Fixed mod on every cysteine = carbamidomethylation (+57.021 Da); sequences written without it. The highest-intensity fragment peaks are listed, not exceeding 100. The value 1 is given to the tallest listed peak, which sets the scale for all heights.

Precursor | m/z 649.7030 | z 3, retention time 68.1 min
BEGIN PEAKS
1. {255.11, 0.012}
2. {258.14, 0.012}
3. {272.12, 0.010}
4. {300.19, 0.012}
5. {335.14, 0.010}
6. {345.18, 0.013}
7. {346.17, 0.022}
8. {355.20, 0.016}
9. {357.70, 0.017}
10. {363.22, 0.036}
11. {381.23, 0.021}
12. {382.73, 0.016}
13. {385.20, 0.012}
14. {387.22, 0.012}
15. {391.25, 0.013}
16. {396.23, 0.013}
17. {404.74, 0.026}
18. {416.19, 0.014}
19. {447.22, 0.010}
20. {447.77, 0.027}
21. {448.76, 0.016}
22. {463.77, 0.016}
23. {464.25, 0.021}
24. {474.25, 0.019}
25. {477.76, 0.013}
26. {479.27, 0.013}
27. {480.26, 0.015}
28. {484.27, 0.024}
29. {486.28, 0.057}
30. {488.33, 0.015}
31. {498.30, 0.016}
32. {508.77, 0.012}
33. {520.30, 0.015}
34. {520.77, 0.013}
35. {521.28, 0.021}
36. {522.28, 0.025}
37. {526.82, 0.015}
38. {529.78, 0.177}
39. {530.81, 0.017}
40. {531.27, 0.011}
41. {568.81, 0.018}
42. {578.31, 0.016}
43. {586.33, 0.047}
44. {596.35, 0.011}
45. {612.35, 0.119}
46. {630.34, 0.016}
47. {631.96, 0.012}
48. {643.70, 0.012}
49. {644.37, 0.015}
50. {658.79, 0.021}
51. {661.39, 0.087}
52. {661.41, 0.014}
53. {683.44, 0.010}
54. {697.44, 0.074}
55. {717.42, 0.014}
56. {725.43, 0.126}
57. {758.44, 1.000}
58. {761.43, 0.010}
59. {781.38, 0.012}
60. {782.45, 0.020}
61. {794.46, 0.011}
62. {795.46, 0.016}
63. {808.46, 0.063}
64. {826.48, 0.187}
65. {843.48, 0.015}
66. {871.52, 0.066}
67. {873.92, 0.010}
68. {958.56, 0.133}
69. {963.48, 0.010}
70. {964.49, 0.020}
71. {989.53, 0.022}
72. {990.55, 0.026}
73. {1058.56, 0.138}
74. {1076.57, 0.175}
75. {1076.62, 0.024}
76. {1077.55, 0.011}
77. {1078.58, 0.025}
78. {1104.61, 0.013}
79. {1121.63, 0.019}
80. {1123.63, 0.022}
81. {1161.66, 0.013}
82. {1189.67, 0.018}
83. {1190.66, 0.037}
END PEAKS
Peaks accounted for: y2-NH3 = 258.14, internal PSS = 272.12, b6²⁺ = 363.22, b3-H2O = 381.23, internal SSLV = 387.22, internal PSSLV = 484.27, b4 = 498.30, b9-H2O²⁺ = 529.78, b5 = 612.35, parent-H2O³⁺ = 643.70, y6 = 661.39, a6 = 697.44, b6 = 725.43, y7 = 758.44, b7-H2O = 808.46, b7 = 826.48, y8 = 871.52, y9 = 958.56, b8 = 989.53, b9-H2O = 1058.56, b9 = 1076.57, a10 = 1161.66, b10 = 1189.67
First choice: LREVNITYSLPSSLVQK (confidence 99%)
Modified residues: none | Formula: C87H147N23O27 | Monoisotopic mass: 1946.0837 Da | Error: +1.8 ppm | Explained intensity: 71% | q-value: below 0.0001 | Protein match: SusC-like TonB-dependent receptor (Fjoh_0403, A5FMY7) | Location: 1008-1024 | Species: Flavobacterium johnsoniae | Neutral mass: 1946.087 Da | Residues whose order the peaks leave open: L1-V4, S12-K17

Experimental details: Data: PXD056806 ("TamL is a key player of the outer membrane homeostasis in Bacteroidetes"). Derived from Flavobacterium johnsoniae. Sample details: medium: CYE medium. Digestion: trypsin. Instrument of acquisition: timsTOF Pro.